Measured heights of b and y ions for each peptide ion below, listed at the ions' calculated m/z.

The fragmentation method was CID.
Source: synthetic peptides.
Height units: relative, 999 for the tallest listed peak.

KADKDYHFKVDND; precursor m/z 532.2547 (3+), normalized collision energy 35
248.088	40	y2
315.166	40	b3
363.115	20	y3
429.709	170	b7²⁺
437.706	80	y7²⁺
443.261	40	b4
462.183	50	y4
503.243	140	b8²⁺
519.238	999	y8²⁺
558.288	220	b5
567.291	30	b9²⁺
576.751	50	y9²⁺
590.278	50	y5
616.825	40	b10²⁺
640.799	120	y10²⁺
674.338	250	b11²⁺
698.312	140	y11²⁺
721.352	40	b6
731.360	190	b12²⁺
733.831	340	y12²⁺
737.346	210	y6
874.405	10	y7

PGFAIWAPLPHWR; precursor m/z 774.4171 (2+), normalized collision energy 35
302.150	100	b3
361.198	40	y2
373.187	230	b4
403.227	20	y6²⁺
486.271	230	b5
498.257	20	y3
531.785	20	y8²⁺
595.310	330	y4
623.846	40	y10²⁺
672.350	290	b6
687.361	20	b12²⁺
697.380	40	y11²⁺
708.394	70	y5
725.891	90	y12²⁺
743.388	599	b7
805.447	999	y6
840.440	20	b8
876.484	589	y7
953.524	200	b9
1050.577	20	b10
1062.563	719	y8
1175.647	110	y9
1187.636	50	b11
1246.684	20	y10
1373.715	60	b12

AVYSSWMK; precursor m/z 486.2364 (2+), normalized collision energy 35
171.113	170	b2
334.176	50	b3
401.184	170	y6²⁺
421.208	30	b4
464.233	20	y3
551.265	50	y4
638.297	130	y5
694.320	10	b6
801.360	999	y6
825.360	30	b7

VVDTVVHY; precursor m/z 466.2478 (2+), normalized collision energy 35
182.081	30	y1
199.144	290	b2
314.171	60	b3
319.140	30	y2
375.711	20	b7²⁺
415.219	40	b4
416.714	30	y7²⁺
418.208	140	y3
514.287	70	b5
517.277	50	y4
613.356	10	b6
618.325	90	y5
733.352	999	y6
750.414	50	b7
832.420	40	y7

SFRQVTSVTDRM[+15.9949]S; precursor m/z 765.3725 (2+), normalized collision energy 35
409.186	285	y3
625.261	143	y5
639.333	428	b11²⁺
712.851	143	b12²⁺
721.856	285	y12²⁺
724.329	714	y6
1121.559	999	b10

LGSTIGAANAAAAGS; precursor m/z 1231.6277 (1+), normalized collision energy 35
447.220	11	y6
561.263	43	y7
600.335	43	b7
632.300	76	y8
671.372	109	b8
703.337	33	y9
760.358	282	y10
785.415	98	b9
856.452	304	b10
873.442	87	y11
927.489	391	b11
974.490	33	y12
998.527	640	b12
1061.522	87	y13
1069.564	999	b13
1118.544	22	y14
1126.585	500	b14